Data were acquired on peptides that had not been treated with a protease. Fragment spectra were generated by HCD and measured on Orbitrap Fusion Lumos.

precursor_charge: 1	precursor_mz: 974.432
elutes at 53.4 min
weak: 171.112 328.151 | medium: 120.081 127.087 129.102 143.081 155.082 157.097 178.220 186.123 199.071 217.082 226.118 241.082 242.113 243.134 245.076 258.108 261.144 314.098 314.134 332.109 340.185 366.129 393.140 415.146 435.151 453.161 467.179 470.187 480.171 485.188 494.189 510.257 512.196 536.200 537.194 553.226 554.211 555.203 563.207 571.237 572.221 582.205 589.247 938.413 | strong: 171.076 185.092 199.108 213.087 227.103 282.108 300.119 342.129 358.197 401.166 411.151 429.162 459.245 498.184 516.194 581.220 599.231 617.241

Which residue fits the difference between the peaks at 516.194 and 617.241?
The gap equals 101.047 and corresponds to threonine (T), which has a residue mass of 101.048.

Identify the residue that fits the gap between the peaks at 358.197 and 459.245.
A difference of 101.048 is observed; it matches threonine (T), residue mass 101.048.

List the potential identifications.
SPDESTPEL
Estimated confidence: very strong, 99%

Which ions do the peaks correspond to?
a(2) at 157.097, internal TP-CO at 171.112, b(2) at 185.092, internal ES-H2O at 199.071, internal TP at 199.108, internal PD at 213.087, internal ES at 217.082, internal PE at 227.103, y(2)-H2O at 243.134, internal DE at 245.076, y(2) at 261.144, b(3) at 300.119, internal DES-H2O at 314.098, internal TPE at 328.151, internal DES at 332.109, y(3)-H2O at 340.185, internal PDE at 342.129, y(3) at 358.197, a(4) at 401.166, b(4)-H2O at 411.151, b(4) at 429.162, y(4) at 459.245, b(5)-H2O at 498.184, b(5) at 516.194, a(6) at 589.247, b(6)-H2O at 599.231, b(6) at 617.241

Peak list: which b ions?
b2, b3, b4, b5 and b6.

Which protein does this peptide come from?
Proteoglycan 4 (PRG4, Q92954), residues 872 to 880.

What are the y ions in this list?
y2, y3 and y4.